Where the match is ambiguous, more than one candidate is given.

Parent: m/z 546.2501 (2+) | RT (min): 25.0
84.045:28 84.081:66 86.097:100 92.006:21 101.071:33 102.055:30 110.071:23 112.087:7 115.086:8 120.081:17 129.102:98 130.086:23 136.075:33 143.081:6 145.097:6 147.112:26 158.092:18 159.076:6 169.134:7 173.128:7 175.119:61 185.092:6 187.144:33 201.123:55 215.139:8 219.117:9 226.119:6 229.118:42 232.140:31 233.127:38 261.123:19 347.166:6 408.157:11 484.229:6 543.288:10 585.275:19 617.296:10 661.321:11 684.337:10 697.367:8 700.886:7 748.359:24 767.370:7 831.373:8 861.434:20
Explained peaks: imm. H (110.07), imm. R-NH3 (112.09), imm. Y (136.08), y1-NH3 (158.09), y1 (175.12), y2 (232.14), a2 (233.13), b2 (261.12), y3 (347.17), b3 (408.16), y4 (484.23), y5 (585.28), y6 (684.34), y7 (831.37)
Top hit: PYM[Oxidation]VTHDGR (0.99)
Calculated monoisotopic mass: 1090.4866 Da; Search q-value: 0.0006; Protein's organism: Phaeocystis antarctica; Precursor neutral mass: 1090.486 Da; Peptide ends: one end was not made by the enzyme; Residues the ladder does not order: P1-Y2

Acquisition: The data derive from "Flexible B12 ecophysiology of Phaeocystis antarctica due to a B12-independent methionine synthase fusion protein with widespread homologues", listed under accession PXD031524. The sample under study is from Phaeocystis antarctica. The study examines how the Antarctic haptophyte Phaeocystis antarctica responds to a matrix of iron and vitamin B12 conditions, testing whether it requires B12. Cultures were analysed by label-free shotgun proteomics with proteogenomics, which detected a B12-independent methionine synthase fusion protein (MetE-fusion). Enzymatic digestion was performed using trypsin. Instrument for these spectra: Q Exactive.